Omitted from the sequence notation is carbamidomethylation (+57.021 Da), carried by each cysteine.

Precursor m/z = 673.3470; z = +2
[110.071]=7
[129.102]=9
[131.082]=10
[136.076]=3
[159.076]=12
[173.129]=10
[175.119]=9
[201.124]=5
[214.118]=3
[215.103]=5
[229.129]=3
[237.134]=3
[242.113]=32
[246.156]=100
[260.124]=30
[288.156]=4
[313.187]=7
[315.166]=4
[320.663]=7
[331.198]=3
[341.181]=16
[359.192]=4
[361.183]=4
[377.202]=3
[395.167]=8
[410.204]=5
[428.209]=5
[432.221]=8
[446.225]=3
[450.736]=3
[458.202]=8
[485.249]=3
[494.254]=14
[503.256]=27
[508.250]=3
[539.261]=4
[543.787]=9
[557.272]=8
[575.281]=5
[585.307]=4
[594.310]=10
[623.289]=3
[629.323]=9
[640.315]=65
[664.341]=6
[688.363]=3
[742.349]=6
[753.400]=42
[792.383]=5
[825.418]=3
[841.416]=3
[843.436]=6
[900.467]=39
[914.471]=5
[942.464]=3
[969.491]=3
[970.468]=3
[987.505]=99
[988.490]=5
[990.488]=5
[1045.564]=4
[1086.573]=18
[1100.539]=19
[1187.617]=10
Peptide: SATVSFLHAADAR 99%
Chemical formula: C58H92N18O19; Mass error: +0.6 ppm; Residues the ladder does not order: S1-A2
Matched peaks: 110.071 immonium H, 131.082 a2, 159.076 b2, 173.129 internal TV-CO, 175.119 y1, 201.124 internal TV, 229.129 y2-NH3, 242.113 b3-H2O, 246.156 y2, 260.124 b3, 288.156 internal TVS, 320.663 y6^2, 331.198 a4, 341.181 b4-H2O, 359.192 b4, 361.183 y3, 377.202 y7^2, 395.167 internal HAAD, 428.209 b5-H2O, 432.221 y4, 446.225 b5, 450.736 y8^2, 485.249 y5-H2O, 494.254 y9^2, 503.256 y5, 543.787 y10^2, 575.281 b6-H2O, 585.307 y11-H2O^2, 594.310 y11^2, 623.289 y6-NH3, 640.315 y6, 664.341 prec-H2O^2, 688.363 b7-H2O, 753.400 y7, 825.418 b8-H2O, 843.436 b8, 900.467 y8, 914.471 b9, 969.491 y9-H2O, 970.468 y9-NH3, 987.505 y9, 1086.573 y10, 1100.539 b11, 1187.617 y11

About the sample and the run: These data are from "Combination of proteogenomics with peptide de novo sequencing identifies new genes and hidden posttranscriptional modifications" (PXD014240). Organism of origin: Sordaria macrospora. Proteins were proteolysed with trypsin.